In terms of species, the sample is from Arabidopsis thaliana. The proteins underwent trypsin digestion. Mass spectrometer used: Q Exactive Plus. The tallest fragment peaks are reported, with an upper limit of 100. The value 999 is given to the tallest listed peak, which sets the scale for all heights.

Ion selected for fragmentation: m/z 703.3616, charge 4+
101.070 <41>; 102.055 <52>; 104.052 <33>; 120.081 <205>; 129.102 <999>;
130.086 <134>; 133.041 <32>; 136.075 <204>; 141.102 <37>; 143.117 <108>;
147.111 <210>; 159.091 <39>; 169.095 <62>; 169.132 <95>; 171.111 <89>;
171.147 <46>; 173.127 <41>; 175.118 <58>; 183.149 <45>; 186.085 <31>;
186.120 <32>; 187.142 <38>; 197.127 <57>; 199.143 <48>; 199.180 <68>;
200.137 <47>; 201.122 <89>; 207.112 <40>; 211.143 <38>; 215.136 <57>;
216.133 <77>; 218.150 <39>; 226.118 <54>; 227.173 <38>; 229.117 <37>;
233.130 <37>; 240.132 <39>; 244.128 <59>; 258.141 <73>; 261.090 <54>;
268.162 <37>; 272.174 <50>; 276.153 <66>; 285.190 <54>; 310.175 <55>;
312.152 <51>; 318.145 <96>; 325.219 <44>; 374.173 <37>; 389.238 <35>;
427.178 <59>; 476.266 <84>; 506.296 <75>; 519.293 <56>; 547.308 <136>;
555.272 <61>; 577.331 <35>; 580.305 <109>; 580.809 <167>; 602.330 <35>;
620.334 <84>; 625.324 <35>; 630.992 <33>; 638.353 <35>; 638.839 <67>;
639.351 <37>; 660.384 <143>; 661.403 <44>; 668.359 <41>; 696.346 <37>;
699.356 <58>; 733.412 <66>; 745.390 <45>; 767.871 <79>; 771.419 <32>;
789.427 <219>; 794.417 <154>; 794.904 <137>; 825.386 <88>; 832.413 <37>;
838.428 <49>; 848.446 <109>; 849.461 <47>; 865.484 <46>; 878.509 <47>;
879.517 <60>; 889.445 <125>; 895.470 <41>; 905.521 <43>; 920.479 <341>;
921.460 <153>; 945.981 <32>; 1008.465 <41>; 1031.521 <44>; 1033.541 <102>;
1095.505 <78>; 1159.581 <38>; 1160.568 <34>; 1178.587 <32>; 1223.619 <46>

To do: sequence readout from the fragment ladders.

Precursor at m/z 703.3616 and 4+, hence neutral mass 2809.417 Da.

Series: y; read from: C-terminus; start: water plus a proton (19.018):
y1 147.111: +128.093 = K
y2 276.153: +129.042 = E
y3 389.238: +113.085 = L/I
y4 476.266: +87.028 = S
y5 547.308: +71.042 = A
y6 660.384: +113.076 = L/I
y7 789.427: +129.043 = E
y8 920.479: +131.052 = M
Last y ion to MH+: 1889.95 = a gap that this step does not resolve

b series, read from the N-terminus, beginning at a proton (1.007):
b2 186.120: +185.113 = a gap that may be G + K (this step gives no order)
b3 285.190: +99.070 = V
b5 519.293: +234.103 = a gap that may be A + Y, or F + S, or H + P (this step gives no order)
b6 620.334: +101.041 = T
b7 733.412: +113.078 = L/I
b8 848.446: +115.034 = D
b9 1008.465: +160.019 = C(+57.02)
b10 1095.505: +87.040 = S
b11 1223.619: +128.114 = K

Given the precursor mass, the b ion at 1223.619 and the y ion at 920.479 break bonds that are 667.33 apart: a gap that this step does not resolve

Reading, N- to C-terminus: (185.113 Da)V(234.103 Da)TLDC(cam)SK(667.33 Da)MELASLEK (unresolved stretches are given as masses). L = Leu or Ile.

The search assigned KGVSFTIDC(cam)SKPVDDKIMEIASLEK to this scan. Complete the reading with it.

KG weighs 185.116, for the gap of 185.113.
SF weighs 234.100, for the gap of 234.103.
PVDDKI weighs 667.354, for the gap of 667.33.
Calculated mass 2809.424 Da; observed 2809.417 Da.

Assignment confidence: 99%
Peaks accounted for:
* 147.11 = y1 +K
* 276.15 = y2 +E
* 389.24 = y3 +L
* 476.27 = y4 +S
* 547.31 = y5 +A
* 660.38 = y6 +I
* 789.43 = y7 +E
* 920.48 = y8 +M
* 1033.54 = y9 +I
* 638.84 = y11^2 +DK
* 696.35 = y12^2 +D
* 794.42 = y14^2 +PV
* 186.12 = b2 +KG
* 285.19 = b3 +V
* 519.29 = b5 +SF
* 620.33 = b6 +T
* 733.41 = b7 +I
* 848.45 = b8 +D
* 1008.47 = b9 +C(cam)
* 1095.51 = b10 +S
* 1223.62 = b11 +K
* 767.87 = b14^2 +PVD
* 825.39 = b15^2 +D
* 889.45 = b16^2 +K
* 945.98 = b17^2 +I
* 630.99 = b17^3
* 129.10 = y1-H2O
* 130.09 = y1-NH3
* 258.14 = y2-H2O
* 771.42 = y7-H2O
* 849.46 = y15-H2O^2
* 169.10 = b2-NH3
* 268.16 = b3-NH3
* 602.33 = b6-H2O
* 1159.58 = b21-NH3^2
* 169.13 = int(PV-CO)
* 173.13 = int(SL-CO)
* 187.14 = int(TI-CO)
* 197.13 = int(PV)
* 201.12 = int(SL)
* 215.14 = int(TI)
* 216.13 = int(SK)
* 229.12 = int(ID)
* 244.13 = int(DK)
* 261.09 = int(ME)
* 312.15 = int(PVD)
* 325.22 = int(KPV)
* 374.17 = int(IME)
* 427.18 = int(PVDD)
* 555.27 = int(PVDDK)
* 668.36 = int(PVDDKI)
* 102.06 = immonium E
* 104.05 = immonium M
* 120.08 = immonium F
* 133.04 = immonium C(cam)